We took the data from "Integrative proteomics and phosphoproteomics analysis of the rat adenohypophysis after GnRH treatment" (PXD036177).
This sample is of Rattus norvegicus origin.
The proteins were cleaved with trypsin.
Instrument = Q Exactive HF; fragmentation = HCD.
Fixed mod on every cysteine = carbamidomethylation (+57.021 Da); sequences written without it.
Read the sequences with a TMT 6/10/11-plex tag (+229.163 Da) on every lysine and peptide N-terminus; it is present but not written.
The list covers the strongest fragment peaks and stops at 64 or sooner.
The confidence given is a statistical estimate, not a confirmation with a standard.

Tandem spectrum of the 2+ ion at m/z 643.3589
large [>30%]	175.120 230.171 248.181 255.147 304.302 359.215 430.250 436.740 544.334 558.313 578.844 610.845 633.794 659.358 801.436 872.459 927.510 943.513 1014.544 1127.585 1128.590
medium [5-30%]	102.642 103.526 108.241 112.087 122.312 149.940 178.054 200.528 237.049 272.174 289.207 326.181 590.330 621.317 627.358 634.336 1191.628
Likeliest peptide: EAQTAAAAAPR - 0.99
PTMs: only the fixed ones
Chemical formula: C51[13C]4H93N16[15N]O18
Calculated monoisotopic mass: 1284.6989 Da
Explained intensity: 49%
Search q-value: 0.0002
Neutral mass: 1284.703 Da
Order not shown by the fragments: none
Identified fragments: 112.087 R-NH3 immonium, 175.120 y1, 230.171 whole tag, 255.147 y2-NH3, 272.174 y2, 326.181 y3-NH3, 359.215 b1, 430.250 b2, 558.313 b3, 627.358 y7, 659.358 b4, 801.436 b6, 872.459 b7, 927.510 y10, 943.513 b8, 1014.544 b9